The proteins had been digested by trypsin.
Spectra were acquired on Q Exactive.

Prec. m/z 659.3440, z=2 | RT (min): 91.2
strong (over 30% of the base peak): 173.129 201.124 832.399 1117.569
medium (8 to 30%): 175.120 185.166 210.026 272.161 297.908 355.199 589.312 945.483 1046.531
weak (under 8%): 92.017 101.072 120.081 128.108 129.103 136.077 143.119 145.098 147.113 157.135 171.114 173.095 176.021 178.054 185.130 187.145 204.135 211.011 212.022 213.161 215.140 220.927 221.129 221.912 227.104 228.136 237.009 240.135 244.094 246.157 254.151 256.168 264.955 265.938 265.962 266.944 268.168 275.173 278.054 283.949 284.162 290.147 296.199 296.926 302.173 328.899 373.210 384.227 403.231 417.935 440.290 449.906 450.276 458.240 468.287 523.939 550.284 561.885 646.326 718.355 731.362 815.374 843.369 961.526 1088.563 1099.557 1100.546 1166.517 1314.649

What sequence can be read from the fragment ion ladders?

The precursor ion (m/z 659.3440, charge 2+) has a neutral mass of 1316.673 Da.

y ladder, read from the C-terminal end, beginning with water plus a proton (19.018):
y1 175.120: +156.102 = R
y2 290.147: +115.027 = D
y3 403.231: +113.084 = L/I
y4 589.312: +186.081 = W
y5 718.355: +129.043 = E
y6 832.399: +114.044 = N
y7 945.483: +113.084 = L/I
y8 1046.531: +101.048 = T
y9 1117.569: +71.038 = A
From the end of the y ladder to the whole peptide (MH+): 200.11 = maybe L/I + S, or T + V; order not shown

Start at 1.007 (a proton) and follow the b series from the N-terminus:
b2 201.124: +200.117 = maybe L/I + S, or T + V; order not shown
b3 272.161: +71.037 = A
b4 373.210: +101.049 = T

Combined: [200.117]ATLNEWLDR. These steps give only the mass of each gap. Read L as L or I.

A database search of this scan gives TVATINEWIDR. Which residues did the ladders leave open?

TV accounts for the 200.117 gap (calc. 200.116).
Total: 1316.672 Da calculated, 1316.673 Da from the precursor.

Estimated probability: 99%
Assignments:
173.129 → a2
1117.569 → y9
201.124 → b2
832.399 → y6
1046.531 → y8
945.483 → y7
175.120 → y1
589.312 → y4
355.199 → b4-H2O
272.161 → b3
403.231 → y3
718.355 → y5
1099.557 → y9-H2O
290.147 → y2
373.210 → b4
1100.546 → y9-NH3
187.145 → TI-CO internal
815.374 → y6-NH3
550.284 → y9-H2O++
215.140 → TI internal
254.151 → b3-H2O
143.119 → VA-CO internal
171.114 → VA internal
468.287 → b5-H2O
228.136 → IN internal
244.094 → NE internal